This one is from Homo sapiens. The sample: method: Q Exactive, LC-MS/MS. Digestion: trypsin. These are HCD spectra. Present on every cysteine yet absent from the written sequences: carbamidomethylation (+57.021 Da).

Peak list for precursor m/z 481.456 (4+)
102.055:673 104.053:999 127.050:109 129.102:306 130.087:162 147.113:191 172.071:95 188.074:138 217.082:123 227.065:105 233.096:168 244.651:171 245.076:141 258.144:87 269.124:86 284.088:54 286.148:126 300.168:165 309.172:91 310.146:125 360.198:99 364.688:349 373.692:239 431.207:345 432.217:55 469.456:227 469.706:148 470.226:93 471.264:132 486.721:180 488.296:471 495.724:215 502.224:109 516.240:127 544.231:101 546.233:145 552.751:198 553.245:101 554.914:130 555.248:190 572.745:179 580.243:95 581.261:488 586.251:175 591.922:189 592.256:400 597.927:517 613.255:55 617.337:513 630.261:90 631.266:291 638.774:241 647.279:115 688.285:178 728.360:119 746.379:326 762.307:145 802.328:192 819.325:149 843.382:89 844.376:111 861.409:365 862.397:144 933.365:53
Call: MERETN[+0.9840]GNEDEEGRQK, 0.90
Calculated monoisotopic mass: 1921.8072 Da; Backbone bonds with an ion: 12 of 15; From protein: Probable ATP-dependent RNA helicase DDX23 (DDX23, Q9BUQ8); Taxon: Homo sapiens
Explained peaks: 102.055: immonium E | 104.053: immonium M | 129.102: y1-H2O | 130.087: y1-NH3 | 147.113: y1 | 172.071: internal GN | 217.082: internal TN[+0.9840] | 227.065: internal ED-H2O | 233.096: a2 | 244.651: y4²⁺ | 245.076: internal ED | 258.144: y2-NH3 | 300.168: y5-H2O²⁺ | 309.172: y5²⁺ | 364.688: y6-H2O²⁺ | 373.692: y6²⁺ | 431.207: y7²⁺ | 471.264: y4-NH3 | 486.721: y8-H2O²⁺ | 488.296: y4 | 495.724: y8²⁺ | 502.224: internal RETN[+0.9840] | 516.240: internal ERET | 544.231: y9-NH3²⁺ | 546.233: b4 | 552.751: y9²⁺ | 554.914: y14³⁺ | 555.248: y14³⁺ 13C | 572.745: y10-NH3²⁺ | 581.261: y10²⁺ | 597.927: y15³⁺ | 617.337: y5 | 630.261: b5-NH3 | 638.774: y11²⁺ | 647.279: b5 | 728.360: y6-H2O | 746.379: y6 | 762.307: b6 | 819.325: b7 | 844.376: y7-NH3 | 861.409: y7 | 933.365: b8